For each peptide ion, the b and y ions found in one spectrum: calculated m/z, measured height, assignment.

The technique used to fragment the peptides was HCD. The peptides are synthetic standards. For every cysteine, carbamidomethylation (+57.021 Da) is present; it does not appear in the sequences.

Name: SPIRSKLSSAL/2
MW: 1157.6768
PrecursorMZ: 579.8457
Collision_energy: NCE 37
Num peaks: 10
132.102 999 y1+
185.092 599 b2+
203.139 805 y2+
391.748 548 b7++
435.264 435 b8++
454.277 289 b4+
478.780 477 b9++
669.404 797 b6+
782.488 602 b7+
869.520 532 b8+

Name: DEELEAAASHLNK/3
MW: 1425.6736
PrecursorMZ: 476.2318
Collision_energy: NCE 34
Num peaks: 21
131.081 14 y2++
147.113 999 y1+
245.077 818 b2+
256.153 14 y4++
261.156 183 y2+
299.669 58 y5++
335.188 103 y6++
370.706 192 y7++
374.119 225 b3+
374.240 160 y3+
406.225 245 y8++
470.746 115 y9++
511.299 125 y4+
527.288 152 y10++
591.809 83 y11++
598.331 249 y5+
656.331 33 y12++
669.368 279 y6+
740.405 273 y7+
811.442 339 y8+
940.485 110 y9+

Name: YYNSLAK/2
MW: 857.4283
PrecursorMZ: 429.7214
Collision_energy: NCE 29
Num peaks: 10
147.113 157 y1+
218.150 333 y2+
327.134 91 b2+
331.234 136 y3+
348.190 11 y6++
418.266 210 y4+
441.177 20 b3+
528.209 14 b4+
532.309 999 y5+
695.372 936 y6+

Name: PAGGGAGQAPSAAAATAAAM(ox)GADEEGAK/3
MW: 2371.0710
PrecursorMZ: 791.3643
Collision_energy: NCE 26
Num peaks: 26
147.113 64 y1+
169.097 29 b2+
226.119 167 b3+
275.171 138 y3+
404.214 128 y4+
411.199 52 b6+
533.257 402 y5+
596.279 256 b8+
648.284 150 y6+
667.316 699 b9+
719.321 53 y7+
776.342 905 y8+
851.401 49 b11+
853.388 53 y19++
922.438 226 b12+
923.378 640 y9+
993.475 376 b13+
994.415 999 y10+
1064.512 234 b14+
1065.452 952 y11+
1135.549 160 b15+
1136.489 487 y12+
1236.597 59 b16+
1237.536 342 y13+
1307.634 49 b17+
1308.574 146 y14+